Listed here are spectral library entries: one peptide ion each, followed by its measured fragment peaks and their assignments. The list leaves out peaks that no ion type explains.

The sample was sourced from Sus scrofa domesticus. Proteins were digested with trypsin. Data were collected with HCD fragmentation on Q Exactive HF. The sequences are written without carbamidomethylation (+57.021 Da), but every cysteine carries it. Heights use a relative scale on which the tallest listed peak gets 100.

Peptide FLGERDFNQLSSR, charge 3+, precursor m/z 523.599
101.071 (11) [immonium Q]  102.055 (6) [immonium E]  120.081 (96) [immonium F]  158.093 (6) [y1-NH3]  173.128 (6) [int. LS-CO]  175.119 (21) [y1]
201.124 (19) [int. LS]  233.165 (40) [a2]  349.185 (18) [y3]  462.265 (16) [y4]  590.327 (6) [y5]  626.305 (6) [y10++]
645.812 (5) [b11-NH3++]  646.304 (22) [y11-NH3++]  654.818 (100) [y11++]  711.360 (24) [y12++]  851.442 (6) [y7]  966.462 (7) [y8]
Posterior probability: 0.99

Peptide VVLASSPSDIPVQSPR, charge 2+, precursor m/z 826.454
157.133 (11) [int. LA-CO]  171.149 (13) [a2]  175.119 (26) [y1]  185.128 (9) [int. LA]  199.145 (44) [b2]  201.123 (31) [int. DI-CO]
229.118 (46) [int. DI]  284.195 (9) [int. VLA]  300.121 (11) [int. PSD]  312.228 (23) [b3]  342.178 (27) [y3-NH3]  359.203 (12) [y3]
383.262 (14) [b4]  557.339 (29) [b6]  654.394 (100) [b7]  662.333 (15) [y13-NH3++]  683.380 (68) [y6]  741.426 (94) [b8]
796.476 (48) [y7]  856.452 (95) [b9]  969.530 (24) [b10]  1095.577 (94) [y10]  1182.604 (24) [y11]  1269.640 (34) [y12]
1340.679 (19) [y13]
Posterior probability: 0.99